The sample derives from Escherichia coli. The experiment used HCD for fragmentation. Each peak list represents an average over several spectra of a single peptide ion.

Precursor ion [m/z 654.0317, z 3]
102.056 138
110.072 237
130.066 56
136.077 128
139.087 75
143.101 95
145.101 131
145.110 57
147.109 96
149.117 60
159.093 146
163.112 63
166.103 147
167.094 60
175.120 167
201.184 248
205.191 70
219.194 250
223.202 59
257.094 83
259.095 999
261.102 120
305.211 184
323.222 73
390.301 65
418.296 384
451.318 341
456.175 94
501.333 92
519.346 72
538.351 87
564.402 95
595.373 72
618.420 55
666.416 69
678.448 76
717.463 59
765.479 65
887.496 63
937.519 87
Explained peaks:
595.373 → y5
765.479 → y7 +GI
418.296 → b1 +[iTRAQ8plex]-I
519.346 → b2 +T
666.416 → b3 +F
501.333 → b2-H2O
390.301 → a1
102.056 → imm. E
110.072 → imm. H
305.211 → tag ion
Candidate: [iTRAQ8plex]-ITFIDGDEGILLHRG (high)
Modifications: an iTRAQ 8-plex tag on the N-terminus
Intensity explained: 25%
Backbone bonds with an ion: 5 of 14
Protein: Citrate synthase (gltA, P0ABH7)
Position in protein: 57-71
Protein's organism: Escherichia coli
Stretches of unproven order: I4-E8, G9-I10, L11-G15